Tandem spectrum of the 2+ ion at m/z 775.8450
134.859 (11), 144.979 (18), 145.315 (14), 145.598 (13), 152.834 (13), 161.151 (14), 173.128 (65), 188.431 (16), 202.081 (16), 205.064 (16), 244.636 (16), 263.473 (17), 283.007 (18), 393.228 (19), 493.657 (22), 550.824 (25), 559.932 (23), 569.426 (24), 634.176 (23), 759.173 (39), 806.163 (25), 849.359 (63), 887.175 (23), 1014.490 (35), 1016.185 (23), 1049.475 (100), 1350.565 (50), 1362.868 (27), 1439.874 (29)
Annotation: a2+ 173.128, y8+ 849.359, y10+ 1049.475, y13+ 1350.565
Proposed peptides:
- SLDGESLDAEENSGK 60%
Measured neutral mass: 1549.675 Da

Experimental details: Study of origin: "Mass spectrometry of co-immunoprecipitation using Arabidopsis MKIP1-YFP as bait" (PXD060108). The biological source of the sample is Arabidopsis thaliana. Co-immunoprecipitation with anti-YFP beads coupled to shotgun proteomics was used to identify proteins bound to the plastid protein MKIP1 in Arabidopsis lines expressing MKIP1-YFP, with untransformed wild-type (Col-0) plants as controls. Three independent experiments with multiple replicate plants were analysed separately. The sample: strain: Col-0; extract: anti-YFP co-immunoprecipitate. Protease: trypsin. The measurements were made on Q Exactive. Note that fragments of known charge are reported as if singly charged.